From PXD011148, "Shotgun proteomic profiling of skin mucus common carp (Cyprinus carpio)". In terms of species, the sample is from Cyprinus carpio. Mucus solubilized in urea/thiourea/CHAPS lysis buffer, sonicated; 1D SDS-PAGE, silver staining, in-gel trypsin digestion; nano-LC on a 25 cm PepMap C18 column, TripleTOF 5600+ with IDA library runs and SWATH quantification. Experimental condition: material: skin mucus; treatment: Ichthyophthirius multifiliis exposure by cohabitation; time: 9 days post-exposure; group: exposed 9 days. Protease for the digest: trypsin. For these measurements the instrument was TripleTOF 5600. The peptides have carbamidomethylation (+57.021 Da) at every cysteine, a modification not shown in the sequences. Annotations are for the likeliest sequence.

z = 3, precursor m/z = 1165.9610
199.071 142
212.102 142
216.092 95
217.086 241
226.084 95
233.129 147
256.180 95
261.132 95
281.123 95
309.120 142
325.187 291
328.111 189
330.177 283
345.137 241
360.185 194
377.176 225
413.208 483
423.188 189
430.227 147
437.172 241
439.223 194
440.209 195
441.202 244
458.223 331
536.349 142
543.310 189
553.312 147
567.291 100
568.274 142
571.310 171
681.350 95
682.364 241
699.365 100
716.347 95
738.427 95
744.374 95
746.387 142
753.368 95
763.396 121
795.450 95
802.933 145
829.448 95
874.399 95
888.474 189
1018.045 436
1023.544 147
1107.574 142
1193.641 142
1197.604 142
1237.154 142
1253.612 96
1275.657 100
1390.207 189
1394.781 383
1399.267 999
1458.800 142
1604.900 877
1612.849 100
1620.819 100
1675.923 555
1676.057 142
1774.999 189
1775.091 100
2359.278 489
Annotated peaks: 536.349 y(4), 738.427 y(6), 795.450 y(7), 1604.900 y(15), 802.933 y(15)^2, 1675.923 y(16), 1774.999 y(17), 1018.045 y(19)^2, 2359.278 y(22), 1237.154 y(23)^2, 1399.267 y(26)^2, 345.137 b(3), 458.223 b(4), 571.310 b(5), 699.365 b(6), 1023.544 b(9), 829.448 y(16)-H2O^2, 199.071 b(2)-NH3, 328.111 b(3)-NH3, 440.209 b(4)-H2O, 441.202 b(4)-NH3, 681.350 b(6)-H2O, 430.227 a(4), 543.310 a(5), 212.102 int NP, 325.187 int QPV
Hits: {"QSEILQPVQNPNLPYVAPISGGLREGMALYLK": 0.90}
Share of listed intensity explained: 53% | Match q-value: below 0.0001 | Order not fixed by the main ion series: Q1-E3, P7-Q9, P11-L13, P14-Y15, P18-E25, M27-A28, L29-K32